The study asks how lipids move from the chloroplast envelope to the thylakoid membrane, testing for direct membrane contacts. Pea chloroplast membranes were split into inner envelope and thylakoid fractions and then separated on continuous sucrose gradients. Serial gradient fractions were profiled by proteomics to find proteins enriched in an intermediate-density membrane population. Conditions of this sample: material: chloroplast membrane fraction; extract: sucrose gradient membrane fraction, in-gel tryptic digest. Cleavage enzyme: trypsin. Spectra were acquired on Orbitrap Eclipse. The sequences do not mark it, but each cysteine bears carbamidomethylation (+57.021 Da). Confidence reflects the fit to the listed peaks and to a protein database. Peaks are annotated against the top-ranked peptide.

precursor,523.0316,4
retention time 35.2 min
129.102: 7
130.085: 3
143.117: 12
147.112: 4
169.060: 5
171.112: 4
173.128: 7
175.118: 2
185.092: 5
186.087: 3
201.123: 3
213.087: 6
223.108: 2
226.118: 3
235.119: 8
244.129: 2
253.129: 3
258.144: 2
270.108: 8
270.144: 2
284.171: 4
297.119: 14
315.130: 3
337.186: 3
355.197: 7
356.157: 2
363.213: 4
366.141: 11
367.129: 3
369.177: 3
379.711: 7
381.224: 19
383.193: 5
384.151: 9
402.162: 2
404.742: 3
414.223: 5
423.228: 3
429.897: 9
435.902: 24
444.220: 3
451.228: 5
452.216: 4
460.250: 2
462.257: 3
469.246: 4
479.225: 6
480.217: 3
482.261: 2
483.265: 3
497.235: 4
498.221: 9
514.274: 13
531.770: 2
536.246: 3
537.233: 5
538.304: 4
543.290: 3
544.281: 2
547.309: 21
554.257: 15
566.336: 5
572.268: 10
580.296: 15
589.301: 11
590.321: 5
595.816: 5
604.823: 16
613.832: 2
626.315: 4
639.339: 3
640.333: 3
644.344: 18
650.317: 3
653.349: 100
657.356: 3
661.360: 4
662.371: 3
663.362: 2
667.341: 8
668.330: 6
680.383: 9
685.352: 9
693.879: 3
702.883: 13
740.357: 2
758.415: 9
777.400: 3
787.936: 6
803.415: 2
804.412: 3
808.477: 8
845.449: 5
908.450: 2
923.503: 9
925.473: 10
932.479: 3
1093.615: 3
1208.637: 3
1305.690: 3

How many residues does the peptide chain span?
It contains 20 residues.

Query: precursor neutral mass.
2088.097 Da, calculated as (m/z − 1.00728) × 4.

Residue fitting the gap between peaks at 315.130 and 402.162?
A difference of 87.032 is observed; it matches serine (S), residue mass 87.032.

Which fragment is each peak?
y1 = 147.112, y2 = 284.171, y3 = 381.224, y5 = 566.336, y6 = 680.383, y7 = 808.477, y7++ = 404.742, y8 = 923.503, y8++ = 462.257, y10 = 1093.615, y10++ = 547.309, y11 = 1208.637, y11++ = 604.823, y12 = 1305.690, y12++ = 653.349, y12+++ = 435.902, y13++ = 702.883, y15++ = 787.936, b3 = 315.130, b4 = 402.162, b6 = 572.268, b7 = 685.352, y1-H2O = 129.102, y1-NH3 = 130.085, y3-H2O = 363.213, y6-NH3 = 663.362, y10-H2O++ = 538.304, y11-H2O++ = 595.816, y12-H2O++ = 644.344, y13-H2O++ = 693.879, b2-H2O = 169.060, b3-H2O = 297.119, b4-H2O = 384.151, b5-H2O = 497.235, b5-NH3 = 498.221, b6-H2O = 554.257, b7-H2O = 667.341, b7-NH3 = 668.330, a7 = 657.356, internal-IG-CO = 143.117, internal-IG = 171.112, internal-SI-CO = 173.128, internal-PD-CO = 185.092, internal-GQ = 186.087, internal-SI = 201.123, internal-PD = 213.087, internal-PH = 235.119, internal-DK = 244.129, internal-SIG = 258.144, internal-PDG = 270.108, internal-VPDG = 369.177, internal-PDGI = 383.193, internal-PDGIDK = 626.315

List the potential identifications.
1. EGQSIGIVPDGIDKNGKPHK | confident, 99%

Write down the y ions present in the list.
y1, y2, y3, y5, y6, y7, y8, y10, y11, y12, y13 and y15.

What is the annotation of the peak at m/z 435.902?
The ion observed at m/z 435.902 is y12+++. It represents the last 12 residues (PDGIDKNGKPHK), charge 3+.